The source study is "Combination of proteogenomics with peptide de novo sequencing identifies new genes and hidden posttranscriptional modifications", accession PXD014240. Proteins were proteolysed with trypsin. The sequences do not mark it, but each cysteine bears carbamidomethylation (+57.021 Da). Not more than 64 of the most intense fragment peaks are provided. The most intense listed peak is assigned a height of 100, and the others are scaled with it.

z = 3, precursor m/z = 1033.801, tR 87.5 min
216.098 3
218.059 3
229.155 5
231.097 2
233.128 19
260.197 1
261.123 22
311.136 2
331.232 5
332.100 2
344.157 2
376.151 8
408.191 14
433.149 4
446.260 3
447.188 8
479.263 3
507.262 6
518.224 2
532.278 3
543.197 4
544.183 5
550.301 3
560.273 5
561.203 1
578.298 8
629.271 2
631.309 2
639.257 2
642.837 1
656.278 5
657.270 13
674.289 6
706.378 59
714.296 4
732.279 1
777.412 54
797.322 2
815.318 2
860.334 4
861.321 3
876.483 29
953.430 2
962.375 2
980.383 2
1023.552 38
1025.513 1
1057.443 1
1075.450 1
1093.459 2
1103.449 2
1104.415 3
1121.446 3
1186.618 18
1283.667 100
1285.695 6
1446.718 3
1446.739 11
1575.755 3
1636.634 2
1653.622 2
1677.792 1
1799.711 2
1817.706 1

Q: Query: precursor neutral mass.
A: 3098.381 Da, found by subtracting 1.00728 from the m/z and multiplying the difference by 3.

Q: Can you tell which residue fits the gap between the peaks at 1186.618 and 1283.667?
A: A residue mass of 97.053, that of proline (P), matches the observed gap of 97.049.

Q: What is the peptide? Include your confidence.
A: GCNTGALGM[Oxidation]GWGSGTTEYPYFVAPYDALK (prob. 0.99)

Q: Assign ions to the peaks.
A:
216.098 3 internal NT
218.059 3 b2
229.155 5 unknown
231.097 2 internal TE
233.128 19 internal YP-CO
260.197 1 y2
261.123 22 internal YP
311.136 2 internal YF
331.232 5 y3
332.100 2 b3
344.157 2 internal NTGA
376.151 8 internal PYD
408.191 14 internal PYF
433.149 4 b4
446.260 3 y4
447.188 8 internal APYD
479.263 3 unknown
507.262 6 internal PYFV
518.224 2 unknown
532.278 3 unknown
543.197 4 b6-H2O
544.183 5 b6-NH3
550.301 3 unknown
560.273 5 internal PYDAL
561.203 1 b6
578.298 8 internal PYFVA
629.271 2 unknown
631.309 2 unknown
639.257 2 unknown
642.837 1 unknown
656.278 5 b7-H2O
657.270 13 b7-NH3
674.289 6 b7
706.378 59 y6
714.296 4 b8-NH3
732.279 1 unknown
777.412 54 y7
797.322 2 unknown
815.318 2 unknown
860.334 4 b9-H2O
861.321 3 b9-NH3
876.483 29 y8
953.430 2 unknown
962.375 2 unknown
980.383 2 unknown
1023.552 38 y9
1025.513 1 unknown
1057.443 1 b11-CH4SO
1075.450 1 unknown
1093.459 2 a11
1103.449 2 b11-H2O
1104.415 3 b11-NH3
1121.446 3 b11
1186.618 18 y10
1283.667 100 y11
1285.695 6 unknown
1446.718 3 unknown
1446.739 11 y12
1575.755 3 y13
1636.634 2 b17-NH3
1653.622 2 unknown
1677.792 1 unknown
1799.711 2 b18-NH3
1817.706 1 unknown

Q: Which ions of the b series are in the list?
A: b2, b3, b4, b6, b7 and b11.

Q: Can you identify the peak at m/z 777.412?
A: The peak at m/z 777.412 is assigned to y7, which represents the last 7 residues (APYDALK), charge 1+.